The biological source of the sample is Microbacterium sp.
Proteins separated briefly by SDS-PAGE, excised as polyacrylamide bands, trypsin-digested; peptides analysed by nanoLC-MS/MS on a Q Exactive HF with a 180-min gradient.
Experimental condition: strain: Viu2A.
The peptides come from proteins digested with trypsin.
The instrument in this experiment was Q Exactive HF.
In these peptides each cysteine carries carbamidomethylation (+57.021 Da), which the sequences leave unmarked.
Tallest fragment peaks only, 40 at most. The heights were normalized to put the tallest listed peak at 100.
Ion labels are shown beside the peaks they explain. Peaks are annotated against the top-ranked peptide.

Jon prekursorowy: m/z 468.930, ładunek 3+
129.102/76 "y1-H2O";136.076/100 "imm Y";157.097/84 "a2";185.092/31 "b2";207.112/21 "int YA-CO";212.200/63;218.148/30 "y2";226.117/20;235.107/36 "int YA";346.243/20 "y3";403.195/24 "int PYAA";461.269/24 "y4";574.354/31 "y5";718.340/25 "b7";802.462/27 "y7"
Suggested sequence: SPYAALDLLDKAK
Posterior probability: 0.99
Molecular formula: C64H105N15O20; Monoisotopic mass: 1403.7660 Da; Explained intensity: 87%; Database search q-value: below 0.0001; Precursor neutral mass: 1403.768 Da; Order not shown by the fragments: S1-P2, Y3-L6, A12-K13